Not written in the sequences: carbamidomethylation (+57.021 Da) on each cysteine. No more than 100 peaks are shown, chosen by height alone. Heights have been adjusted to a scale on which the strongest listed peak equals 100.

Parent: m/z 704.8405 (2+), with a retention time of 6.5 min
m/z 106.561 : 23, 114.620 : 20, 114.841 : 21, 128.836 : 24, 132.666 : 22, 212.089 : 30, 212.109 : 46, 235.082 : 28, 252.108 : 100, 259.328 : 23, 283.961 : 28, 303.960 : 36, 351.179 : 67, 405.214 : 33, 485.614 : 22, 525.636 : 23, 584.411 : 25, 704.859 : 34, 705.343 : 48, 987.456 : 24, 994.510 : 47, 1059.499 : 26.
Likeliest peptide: NHVAGQM[+15.9949]LHGGGSK (confidence 90%)
PTMs: oxidation on M7 | Formula: C57H93N21O19S | Precursor mass error: -0.9 ppm | Intensity explained: 40% | Cleavages seen: 4 of 13 | Observed mass: 1407.666 Da | Stretches of unproven order: N1-H2, G5-H9, G10-K14
Fragment annotation: 235.082 (b2-NH3) | 252.108 (b2) | 351.179 (b3) | 405.214 (y5) | 987.456 (y10) | 994.510 (y11-CH4SO)

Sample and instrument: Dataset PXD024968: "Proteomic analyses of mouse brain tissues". Species: Mus musculus. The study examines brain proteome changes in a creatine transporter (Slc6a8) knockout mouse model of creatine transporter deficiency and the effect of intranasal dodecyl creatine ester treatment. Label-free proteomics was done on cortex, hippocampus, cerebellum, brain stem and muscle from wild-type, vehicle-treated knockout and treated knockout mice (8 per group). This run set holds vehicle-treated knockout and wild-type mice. Digestion: trypsin. Spectra from Q Exactive HF, fragmentation method HCD.